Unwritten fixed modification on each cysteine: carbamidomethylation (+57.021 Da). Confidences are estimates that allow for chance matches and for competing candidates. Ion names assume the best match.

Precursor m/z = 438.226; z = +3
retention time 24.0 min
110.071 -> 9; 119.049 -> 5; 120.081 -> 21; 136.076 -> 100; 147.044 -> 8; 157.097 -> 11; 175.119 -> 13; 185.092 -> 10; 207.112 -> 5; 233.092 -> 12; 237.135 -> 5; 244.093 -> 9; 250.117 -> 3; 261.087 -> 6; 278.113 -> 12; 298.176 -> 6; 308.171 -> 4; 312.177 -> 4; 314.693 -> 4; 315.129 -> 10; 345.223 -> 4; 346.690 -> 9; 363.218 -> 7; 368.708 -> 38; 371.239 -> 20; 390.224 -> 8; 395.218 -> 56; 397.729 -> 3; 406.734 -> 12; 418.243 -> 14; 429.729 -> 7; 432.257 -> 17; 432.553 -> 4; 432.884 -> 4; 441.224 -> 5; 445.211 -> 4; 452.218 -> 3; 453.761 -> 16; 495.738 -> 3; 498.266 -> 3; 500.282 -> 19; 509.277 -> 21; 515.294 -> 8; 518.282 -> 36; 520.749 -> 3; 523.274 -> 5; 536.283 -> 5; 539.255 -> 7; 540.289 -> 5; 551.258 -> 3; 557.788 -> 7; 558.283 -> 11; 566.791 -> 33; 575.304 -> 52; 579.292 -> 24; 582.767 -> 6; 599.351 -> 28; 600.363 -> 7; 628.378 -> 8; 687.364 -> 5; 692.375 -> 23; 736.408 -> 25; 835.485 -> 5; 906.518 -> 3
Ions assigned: 175.12 is y1 +R, 371.24 is y3 +PV, 500.28 is y4 +E, 599.35 is y5 +V, 736.41 is y6 +H, 368.71 is y6++, 835.49 is y7 +V, 418.24 is y7++, 906.52 is y8 +A, 453.76 is y8++, 518.28 is y9++ +E, 575.30 is y10++ +N, 278.11 is b2 +YN, 509.28 is y9-H2O++, 566.79 is y10-NH3++, 261.09 is b2-NH3, 250.12 is a2, 432.55 is p-NH3+++, 237.14 is int(VH), 244.09 is int(NE), 308.17 is int(AVH), 315.13 is int(NEA), 110.07 is immonium H, 136.08 is immonium Y, 432.88 is p-NH3+++ M+1
Peptide matches:
1. YNEAVHVEPVR (prob. 99%)
Monoisotopic mass: 1311.6571 Da; Bond coverage: 9 of 10; Stretches of unproven order: P9-V10

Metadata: Fragmented by HCD. Source: synthetic peptides.